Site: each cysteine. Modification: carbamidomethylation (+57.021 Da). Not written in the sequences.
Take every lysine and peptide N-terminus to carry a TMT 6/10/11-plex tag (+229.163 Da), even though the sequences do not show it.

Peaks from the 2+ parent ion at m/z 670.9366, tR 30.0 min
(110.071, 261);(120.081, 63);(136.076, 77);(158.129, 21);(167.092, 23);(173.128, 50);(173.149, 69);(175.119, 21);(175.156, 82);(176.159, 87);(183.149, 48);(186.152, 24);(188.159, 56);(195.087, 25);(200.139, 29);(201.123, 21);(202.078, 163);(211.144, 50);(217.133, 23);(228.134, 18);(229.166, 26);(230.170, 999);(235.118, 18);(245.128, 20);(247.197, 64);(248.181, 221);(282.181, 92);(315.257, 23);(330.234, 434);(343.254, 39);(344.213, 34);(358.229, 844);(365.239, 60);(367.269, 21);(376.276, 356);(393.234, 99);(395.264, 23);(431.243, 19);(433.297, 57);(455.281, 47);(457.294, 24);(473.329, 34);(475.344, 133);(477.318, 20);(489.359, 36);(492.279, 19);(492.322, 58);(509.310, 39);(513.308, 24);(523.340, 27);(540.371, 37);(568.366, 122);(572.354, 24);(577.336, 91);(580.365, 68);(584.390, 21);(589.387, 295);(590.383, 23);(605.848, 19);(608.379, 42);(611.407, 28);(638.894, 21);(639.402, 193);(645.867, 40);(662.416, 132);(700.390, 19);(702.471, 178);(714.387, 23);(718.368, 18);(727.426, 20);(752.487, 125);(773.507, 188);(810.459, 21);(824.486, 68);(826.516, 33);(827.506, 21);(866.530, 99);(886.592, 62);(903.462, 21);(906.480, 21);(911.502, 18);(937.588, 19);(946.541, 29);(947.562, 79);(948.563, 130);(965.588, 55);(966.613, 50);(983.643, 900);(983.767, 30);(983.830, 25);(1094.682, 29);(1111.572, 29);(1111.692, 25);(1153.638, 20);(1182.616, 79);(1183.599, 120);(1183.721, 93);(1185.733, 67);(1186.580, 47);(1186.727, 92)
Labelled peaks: internal-PL-CO (183.149); internal-IN-CO (200.139); internal-PL (211.144); internal-IN (228.134); cleaved tag (230.170); internal-PLA (282.181); a1 (330.234); b1 (358.229); y1 (376.276); internal-PLAI (395.264); b2 (455.281); y2 (475.344); y7++ (492.322); internal-PLAIN (509.310); a3 (540.371); b3 (568.366); y3 (589.387); internal-PLAINV (608.379); a4 (611.407); b4 (639.402); y4 (702.471); b5 (752.487); y5 (773.507); b6 (866.530); y6 (886.592); b7-NH3 (948.563); y7-NH3 (966.613); y7 (983.643)
Best candidate: QPLAINVK
ID confidence: 99%
Also possible: nothing close
Modified residues: only the fixed ones | Formula: C56[13C]8H111N13[15N]2O15 | Share of listed intensity explained: 62% | Bonds covered: 7 of 7 | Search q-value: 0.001 | From protein: MmcQ/YjbR family DNA-binding protein (EU348_11335, A0A411DN79) | Observed mass: 1339.859 Da

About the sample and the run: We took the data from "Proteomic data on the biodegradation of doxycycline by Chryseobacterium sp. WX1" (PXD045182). Taxonomy: Chryseobacterium sp. P567. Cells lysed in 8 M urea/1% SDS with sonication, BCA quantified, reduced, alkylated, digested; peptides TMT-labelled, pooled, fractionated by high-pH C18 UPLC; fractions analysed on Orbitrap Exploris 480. Recorded for this sample: strain: WX1; material: cells; time: 24 h; medium: doxycycline degradation medium. The peptides come from proteins digested with trypsin. Spectra were acquired by HCD fragmentation; the instrument was Orbitrap Exploris 480.